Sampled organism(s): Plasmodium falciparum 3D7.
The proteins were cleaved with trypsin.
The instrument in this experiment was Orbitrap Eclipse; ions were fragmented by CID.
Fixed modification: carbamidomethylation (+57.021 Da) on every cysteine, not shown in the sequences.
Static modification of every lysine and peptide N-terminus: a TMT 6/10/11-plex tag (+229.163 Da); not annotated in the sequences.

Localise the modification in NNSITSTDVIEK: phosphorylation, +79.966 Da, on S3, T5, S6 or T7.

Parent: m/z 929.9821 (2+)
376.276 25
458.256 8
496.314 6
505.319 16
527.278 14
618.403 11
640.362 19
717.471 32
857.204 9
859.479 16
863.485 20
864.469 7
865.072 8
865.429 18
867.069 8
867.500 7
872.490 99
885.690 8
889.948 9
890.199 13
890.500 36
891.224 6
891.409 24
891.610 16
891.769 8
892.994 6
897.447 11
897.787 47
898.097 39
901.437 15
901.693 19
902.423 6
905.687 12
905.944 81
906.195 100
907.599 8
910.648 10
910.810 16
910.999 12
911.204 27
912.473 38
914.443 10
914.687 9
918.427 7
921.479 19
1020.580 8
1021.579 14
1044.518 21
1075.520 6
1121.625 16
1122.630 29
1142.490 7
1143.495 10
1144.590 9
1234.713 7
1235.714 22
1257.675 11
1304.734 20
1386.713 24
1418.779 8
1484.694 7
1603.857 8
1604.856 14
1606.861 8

The residue carrying it is S3: NNS[+79.9663]ITSTDVIEK. ion(s): y8 at 1121.625 and y9 at 1234.713 | fits: S3 | does not fit: T5. The evidence from y7 at 1020.580, y8 at 1121.625 and y9 at 1234.713 fits S3 and not S6. Agreement with y7 at 1020.580, y8 at 1121.625 and y9 at 1234.713 is found for S3 but not for T7.

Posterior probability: 99%
Fragment assignments: y1 376.276; b2 458.256; y2 505.319; b3-98 527.278; y3 618.403; b4-98 640.362; y4 717.471; y7 1020.580; b8-98 1044.518; y8 1121.625; b8 1142.490; y9 1234.713